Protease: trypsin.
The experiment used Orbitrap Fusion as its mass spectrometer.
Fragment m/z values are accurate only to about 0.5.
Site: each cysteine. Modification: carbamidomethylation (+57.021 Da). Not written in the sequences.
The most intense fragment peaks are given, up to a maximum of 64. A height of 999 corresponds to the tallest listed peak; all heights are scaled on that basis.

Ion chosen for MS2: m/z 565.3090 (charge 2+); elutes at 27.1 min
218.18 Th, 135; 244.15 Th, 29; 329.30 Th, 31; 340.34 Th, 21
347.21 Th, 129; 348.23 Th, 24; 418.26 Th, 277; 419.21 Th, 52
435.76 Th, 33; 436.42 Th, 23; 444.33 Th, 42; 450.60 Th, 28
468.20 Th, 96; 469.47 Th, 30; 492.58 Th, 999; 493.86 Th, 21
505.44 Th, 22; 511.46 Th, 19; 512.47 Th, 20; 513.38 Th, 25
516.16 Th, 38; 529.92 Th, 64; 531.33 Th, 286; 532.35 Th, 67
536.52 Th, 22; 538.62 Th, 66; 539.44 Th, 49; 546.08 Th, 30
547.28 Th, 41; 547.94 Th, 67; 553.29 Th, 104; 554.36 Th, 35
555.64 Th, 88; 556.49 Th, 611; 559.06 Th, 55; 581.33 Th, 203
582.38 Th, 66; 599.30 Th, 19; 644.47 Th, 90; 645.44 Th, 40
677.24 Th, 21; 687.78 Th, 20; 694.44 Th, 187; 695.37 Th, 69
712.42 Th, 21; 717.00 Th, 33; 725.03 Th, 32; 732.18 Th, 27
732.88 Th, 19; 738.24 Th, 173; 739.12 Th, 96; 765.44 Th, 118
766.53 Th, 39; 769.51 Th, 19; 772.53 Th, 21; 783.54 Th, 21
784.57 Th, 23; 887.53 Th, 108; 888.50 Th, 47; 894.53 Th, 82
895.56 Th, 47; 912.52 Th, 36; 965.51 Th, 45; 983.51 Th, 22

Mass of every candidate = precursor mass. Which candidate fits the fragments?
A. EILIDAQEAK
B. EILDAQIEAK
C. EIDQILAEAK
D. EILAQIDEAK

Answer: C
Matched b and y ions per candidate: 9 for A, 7 for B, 13 for C and 8 for D.

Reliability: 0.99
Interpreted peaks: 556.49 p-18(2+), 531.33 y_5, 418.26 y_4, 581.33 b_5-18, 694.44 b_6-18, 218.18 y_2, 347.21 y_3, 765.44 b_7-18, 887.53 y_8, 468.20 b_4-18, 644.47 y_6, 894.53 b_8-18, 532.35 y_5 13C, 419.21 y_4 13C, 888.50 y_8 13C, 965.51 b_9-18, 645.44 y_6 13C, 912.52 b_8, 329.30 y_3-18, 513.38 y_5-18, 983.51 b_9, 712.42 b_6, 783.54 b_7, 772.53 y_7, 599.30 b_5